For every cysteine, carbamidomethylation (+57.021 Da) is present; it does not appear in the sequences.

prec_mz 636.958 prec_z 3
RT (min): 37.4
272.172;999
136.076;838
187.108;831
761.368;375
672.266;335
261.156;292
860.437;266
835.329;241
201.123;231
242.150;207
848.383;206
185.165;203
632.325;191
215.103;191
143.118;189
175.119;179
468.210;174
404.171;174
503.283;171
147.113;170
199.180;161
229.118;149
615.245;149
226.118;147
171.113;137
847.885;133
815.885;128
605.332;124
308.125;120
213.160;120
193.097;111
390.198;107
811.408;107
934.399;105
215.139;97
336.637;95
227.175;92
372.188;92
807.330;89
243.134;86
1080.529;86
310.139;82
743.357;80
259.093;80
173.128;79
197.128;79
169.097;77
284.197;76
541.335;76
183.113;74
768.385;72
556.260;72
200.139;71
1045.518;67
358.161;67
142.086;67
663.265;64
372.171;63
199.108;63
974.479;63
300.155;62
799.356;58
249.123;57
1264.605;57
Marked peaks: 147.113 = y1 +K; 261.156 = y2 +N; 390.198 = y3 +E; 503.283 = y4 +L; 632.325 = y5 +E; 761.368 = y6 +E; 860.437 = y7 +V; 1080.529 = y9 +GY; 799.356 = y14 2+; 847.885 = y15 2+ +P; 215.103 = b2 +DV; 372.188 = y3-H2O; 743.357 = y6-H2O; 815.885 = y15-CH4SO 2+; 187.108 = a2; 310.139 = internal PPD; 358.161 = internal VEE; 468.210 = internal PPDSA; 615.245 = internal PPDSAM(ox); 136.076 = immonium Y; 848.383 = y15 2+ isotope
Peptide call: DVPPDSAM(ox)GYVEELENK
P(correct): 99%
Mods: oxidation on M8
Calculated monoisotopic mass: 1907.8459 Da
Matched intensity: 45%
Cleavages seen: 10 of 16
Species: Acetivibrio thermocellus

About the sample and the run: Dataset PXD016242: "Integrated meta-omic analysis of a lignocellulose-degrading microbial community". Recorded for this sample: organism: SEM1b microbial consortium (Ruminiclostridium thermocellum, Coprothermobacter proteolyticus, Methanothermobacter thermautotrophicus and others); material: cells from culture; medium: spruce cellulose medium; time: 38 h. Proteins were subjected to digestion with trypsin. Fragmentation by HCD; spectra measured on Q Exactive.